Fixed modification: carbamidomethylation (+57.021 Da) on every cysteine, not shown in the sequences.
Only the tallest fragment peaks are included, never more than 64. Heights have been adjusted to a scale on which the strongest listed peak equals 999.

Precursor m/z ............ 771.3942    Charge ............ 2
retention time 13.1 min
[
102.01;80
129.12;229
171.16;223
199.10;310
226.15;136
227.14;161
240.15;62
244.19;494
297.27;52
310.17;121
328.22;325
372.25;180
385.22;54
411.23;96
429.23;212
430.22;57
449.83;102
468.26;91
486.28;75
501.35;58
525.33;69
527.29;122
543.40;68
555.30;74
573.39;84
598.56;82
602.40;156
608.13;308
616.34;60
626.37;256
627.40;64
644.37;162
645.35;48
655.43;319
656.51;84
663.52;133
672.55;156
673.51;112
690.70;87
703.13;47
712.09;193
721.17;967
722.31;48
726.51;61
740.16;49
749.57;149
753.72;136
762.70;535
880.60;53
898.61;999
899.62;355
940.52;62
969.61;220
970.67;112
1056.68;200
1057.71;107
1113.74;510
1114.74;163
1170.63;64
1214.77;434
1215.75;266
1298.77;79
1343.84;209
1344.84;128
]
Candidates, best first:
1. TPETGSAPQATEKPK [99%]
Calculated mass: 1540.7733 Da | Share of listed intensity explained: 90% | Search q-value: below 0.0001 | Protein's organism: Toxoplasma gondii | Measured neutral mass: 1540.774 Da | Order taken from the database: P8-Q9, P14-K15
Fragment ions: y2 244.19, y3 372.25, y4 501.35, y5 602.40, y6 673.51, y8 898.61, y8++ 449.83, y9 969.61, y10 1056.68, y11 1113.74, y12 1214.77, y12++ 608.13, y13 1343.84, y13++ 672.55, y14++ 721.17, b2 199.10, b3 328.22, b4 429.23, b5 486.28, b6 573.39, b7 644.37, b10 940.52, b12 1170.63, b13 1298.77, y1-H2O 129.12, y2-H2O 226.15, y2-NH3 227.14, y6-H2O 655.43, y8-H2O 880.60, y13-H2O++ 663.52, y14-H2O++ 712.09, b3-H2O 310.17, b4-H2O 411.23, b5-H2O 468.26, b6-H2O 555.30, b7-H2O 626.37, a2 171.16, a7 616.34, prec-H2O++ 762.70, b4 isotope 430.22, b7-H2O isotope 627.40, b7 isotope 645.35, y6-H2O isotope 656.51, y8 isotope 899.62, y9 isotope 970.67, y10 isotope 1057.71, y11 isotope 1114.74, y12 isotope 1215.75, y13 isotope 1344.84

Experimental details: Sample origin: Toxoplasma gondii. The digest was prepared with trypsin. Acquisition was done on Orbitrap Eclipse. Expect fragment mass errors of up to 0.5 m/z.